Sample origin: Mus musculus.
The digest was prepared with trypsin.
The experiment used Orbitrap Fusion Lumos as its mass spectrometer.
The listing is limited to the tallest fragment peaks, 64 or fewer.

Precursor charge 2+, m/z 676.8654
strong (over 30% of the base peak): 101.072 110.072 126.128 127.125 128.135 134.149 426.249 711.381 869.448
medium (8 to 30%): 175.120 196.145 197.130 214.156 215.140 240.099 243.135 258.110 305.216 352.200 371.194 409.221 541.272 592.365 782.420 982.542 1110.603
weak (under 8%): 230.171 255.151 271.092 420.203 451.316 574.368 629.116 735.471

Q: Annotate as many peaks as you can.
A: Imm-Q (101.072), y(1) (175.120), a(2) (215.140), EQ-H2O internal (240.099), b(2) (243.135), y(2)-NH3 (255.151), EQ internal (258.110), y(3)-NH3 (352.200), b(3) (371.194), y(4)-NH3 (409.221), y(4) (426.249), y(5) (541.272), y(7) (711.381), y(8) (782.420), y(9) (869.448), y(10) (982.542), y(11) (1110.603)

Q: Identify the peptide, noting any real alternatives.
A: LEQLSAGLDGPPR (99%)

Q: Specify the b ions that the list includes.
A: b2 and b3.

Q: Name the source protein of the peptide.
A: Adenylyl cyclase-associated protein 2 (Cap2, Q9CYT6), residues 18 to 30.